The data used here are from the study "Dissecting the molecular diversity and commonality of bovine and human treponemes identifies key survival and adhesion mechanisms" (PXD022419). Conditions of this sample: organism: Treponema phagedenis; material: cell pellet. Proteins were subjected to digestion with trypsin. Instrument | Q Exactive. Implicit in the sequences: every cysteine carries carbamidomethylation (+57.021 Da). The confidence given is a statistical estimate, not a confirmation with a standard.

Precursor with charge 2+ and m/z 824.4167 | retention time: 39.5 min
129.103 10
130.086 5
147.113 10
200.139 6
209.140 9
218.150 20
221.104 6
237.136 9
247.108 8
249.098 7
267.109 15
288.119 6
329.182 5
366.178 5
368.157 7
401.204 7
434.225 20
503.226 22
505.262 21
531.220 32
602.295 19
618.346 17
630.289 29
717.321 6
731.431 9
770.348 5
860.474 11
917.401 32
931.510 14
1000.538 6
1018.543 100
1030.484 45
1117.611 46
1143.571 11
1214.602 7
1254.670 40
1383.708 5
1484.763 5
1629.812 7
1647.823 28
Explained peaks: 147.113 y1 +K; 218.150 y2 +A; 434.225 y4 +SE; 505.262 y5 +A; 618.346 y6 +L; 731.431 y7 +I; 860.474 y8 +E; 931.510 y9 +A; 1018.543 y10 +S; 1117.611 y11 +V; 1254.670 y12 +H; 1383.708 y13 +E; 1484.763 y14 +T; 531.220 b4; 630.289 b5 +V; 717.321 b6 +S; 917.401 b8 +AE; 1030.484 b9 +I; 1143.571 b10 +L; 1214.602 b11 +A; 129.103 y1-H2O; 130.086 y1-NH3; 200.139 y2-H2O; 329.182 y3-H2O; 1000.538 y10-H2O; 247.108 b2-H2O; 770.348 b7-H2O; 503.226 a4; 602.295 a5; 1647.823 precursor; 209.140 internal-HV-CO; 237.136 internal-HV; 249.098 internal-EH-H2O; 267.109 internal-EH; 288.119 internal-SAE; 366.178 internal-EHV; 368.157 internal-TEH; 401.204 internal-SAEI
Best candidate: YTEHVSAEILASEAK
Reliability: confident
Molecular formula: C72H114N18O26; Calculated monoisotopic mass: 1646.8152 Da; Precursor error: +2.2 ppm; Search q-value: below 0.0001; Protein: NADPH-dependent glutamate synthase (sudA, A0A0B7GTF1); Location: 5-19